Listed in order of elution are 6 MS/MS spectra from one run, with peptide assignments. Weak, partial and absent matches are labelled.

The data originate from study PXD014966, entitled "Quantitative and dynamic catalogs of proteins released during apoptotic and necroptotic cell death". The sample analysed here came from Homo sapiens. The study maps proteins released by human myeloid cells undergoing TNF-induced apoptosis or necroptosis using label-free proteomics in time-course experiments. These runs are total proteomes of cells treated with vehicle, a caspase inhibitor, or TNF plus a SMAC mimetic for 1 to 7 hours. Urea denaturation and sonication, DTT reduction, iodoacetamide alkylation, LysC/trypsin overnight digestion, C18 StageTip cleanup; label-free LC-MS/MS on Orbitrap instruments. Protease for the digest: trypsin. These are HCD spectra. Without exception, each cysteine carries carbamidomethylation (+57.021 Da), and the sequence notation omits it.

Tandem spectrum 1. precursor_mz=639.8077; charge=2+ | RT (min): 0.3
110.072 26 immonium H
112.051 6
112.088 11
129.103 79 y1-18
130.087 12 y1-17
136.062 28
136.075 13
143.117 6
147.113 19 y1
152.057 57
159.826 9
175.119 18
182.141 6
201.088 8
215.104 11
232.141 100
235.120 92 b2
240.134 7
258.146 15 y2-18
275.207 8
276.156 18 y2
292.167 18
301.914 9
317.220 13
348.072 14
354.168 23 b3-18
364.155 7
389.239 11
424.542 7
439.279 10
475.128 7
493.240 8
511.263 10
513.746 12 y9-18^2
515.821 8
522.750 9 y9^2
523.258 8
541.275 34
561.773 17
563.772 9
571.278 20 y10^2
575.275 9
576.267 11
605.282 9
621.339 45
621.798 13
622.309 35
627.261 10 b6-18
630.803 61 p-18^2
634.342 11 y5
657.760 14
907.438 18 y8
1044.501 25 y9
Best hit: HPHTGDTKEEK
Match confidence: 99%
Error: +0.6 ppm; Protein: Death-associated protein 1 (DAP, P51397); Residues: 30-40; Protein's organism: Homo sapiens; Observed mass: 1277.601 Da

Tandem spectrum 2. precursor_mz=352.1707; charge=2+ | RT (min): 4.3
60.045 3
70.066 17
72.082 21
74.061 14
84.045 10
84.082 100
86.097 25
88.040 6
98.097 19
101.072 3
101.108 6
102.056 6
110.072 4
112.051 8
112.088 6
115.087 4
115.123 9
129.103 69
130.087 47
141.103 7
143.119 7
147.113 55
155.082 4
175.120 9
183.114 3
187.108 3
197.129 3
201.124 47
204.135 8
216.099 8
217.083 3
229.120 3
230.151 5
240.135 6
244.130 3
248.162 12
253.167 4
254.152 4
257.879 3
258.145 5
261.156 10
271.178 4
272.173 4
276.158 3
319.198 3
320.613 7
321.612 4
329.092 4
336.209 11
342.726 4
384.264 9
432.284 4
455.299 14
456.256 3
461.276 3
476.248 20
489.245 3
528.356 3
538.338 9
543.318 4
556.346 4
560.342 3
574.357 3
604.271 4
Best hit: not identified
Observed mass: 702.327 Da

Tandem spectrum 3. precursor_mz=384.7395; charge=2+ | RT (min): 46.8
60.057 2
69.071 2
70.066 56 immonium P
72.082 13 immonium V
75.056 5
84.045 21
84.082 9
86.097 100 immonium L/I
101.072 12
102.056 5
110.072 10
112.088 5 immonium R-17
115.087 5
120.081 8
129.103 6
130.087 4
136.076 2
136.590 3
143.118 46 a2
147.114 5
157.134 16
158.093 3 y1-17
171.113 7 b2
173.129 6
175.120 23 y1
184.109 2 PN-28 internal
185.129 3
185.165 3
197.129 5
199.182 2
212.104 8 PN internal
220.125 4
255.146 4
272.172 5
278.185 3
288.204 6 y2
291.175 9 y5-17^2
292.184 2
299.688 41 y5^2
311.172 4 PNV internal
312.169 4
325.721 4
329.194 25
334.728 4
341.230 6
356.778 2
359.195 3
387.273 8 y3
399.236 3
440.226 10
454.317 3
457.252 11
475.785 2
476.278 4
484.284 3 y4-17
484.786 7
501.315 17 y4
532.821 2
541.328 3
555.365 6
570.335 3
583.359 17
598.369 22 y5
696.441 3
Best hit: GIPNVLR
Match confidence: 80%
Observed mass: 767.464 Da
Looks chimeric with: AIRLELQGPR/3 at m/z 384.90, with 185.129 = b2; 272.172 = y2; 329.194 = y3; 341.230 = b3; 454.317 = b4; 457.252 = y4; 570.335 = y5; 583.359 = b5; 696.441 = b6

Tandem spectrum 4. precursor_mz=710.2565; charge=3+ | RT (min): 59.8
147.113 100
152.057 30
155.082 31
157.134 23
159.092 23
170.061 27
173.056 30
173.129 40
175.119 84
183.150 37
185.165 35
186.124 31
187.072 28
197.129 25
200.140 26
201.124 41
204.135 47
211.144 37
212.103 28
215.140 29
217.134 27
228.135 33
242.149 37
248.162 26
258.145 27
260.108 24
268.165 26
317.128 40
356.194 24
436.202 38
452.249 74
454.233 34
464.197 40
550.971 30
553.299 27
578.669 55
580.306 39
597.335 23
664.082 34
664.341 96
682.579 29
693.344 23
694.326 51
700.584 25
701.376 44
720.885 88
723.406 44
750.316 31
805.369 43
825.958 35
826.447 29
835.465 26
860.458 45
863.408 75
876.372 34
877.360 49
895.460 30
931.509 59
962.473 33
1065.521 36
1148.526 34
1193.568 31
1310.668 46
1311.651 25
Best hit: no reliable match
Observed mass: 2127.748 Da

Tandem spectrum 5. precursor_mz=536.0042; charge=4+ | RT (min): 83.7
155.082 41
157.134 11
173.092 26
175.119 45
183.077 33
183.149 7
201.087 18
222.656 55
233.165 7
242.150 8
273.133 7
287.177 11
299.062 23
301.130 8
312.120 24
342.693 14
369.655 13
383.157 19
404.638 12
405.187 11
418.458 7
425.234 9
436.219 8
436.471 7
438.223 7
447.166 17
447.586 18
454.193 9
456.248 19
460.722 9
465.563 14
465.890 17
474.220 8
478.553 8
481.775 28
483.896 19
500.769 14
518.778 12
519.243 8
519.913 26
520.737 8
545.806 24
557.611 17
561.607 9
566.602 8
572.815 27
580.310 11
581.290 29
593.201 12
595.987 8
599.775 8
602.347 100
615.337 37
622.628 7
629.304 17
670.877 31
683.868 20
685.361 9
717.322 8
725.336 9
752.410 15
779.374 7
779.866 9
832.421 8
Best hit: unidentified
Observed mass: 2139.988 Da

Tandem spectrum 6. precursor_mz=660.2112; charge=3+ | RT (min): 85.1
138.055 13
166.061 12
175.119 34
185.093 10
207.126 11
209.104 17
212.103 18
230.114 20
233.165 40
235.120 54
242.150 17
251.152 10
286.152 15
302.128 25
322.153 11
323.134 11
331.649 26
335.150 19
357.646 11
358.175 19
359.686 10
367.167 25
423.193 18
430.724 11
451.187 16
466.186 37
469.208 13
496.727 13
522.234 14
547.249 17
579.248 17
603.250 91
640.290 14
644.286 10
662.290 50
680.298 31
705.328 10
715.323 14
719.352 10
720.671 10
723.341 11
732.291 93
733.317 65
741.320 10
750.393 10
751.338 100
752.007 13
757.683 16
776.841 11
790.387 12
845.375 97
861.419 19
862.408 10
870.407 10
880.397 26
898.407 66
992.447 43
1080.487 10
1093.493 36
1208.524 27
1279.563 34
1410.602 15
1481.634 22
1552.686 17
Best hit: not identified
Observed mass: 1977.612 Da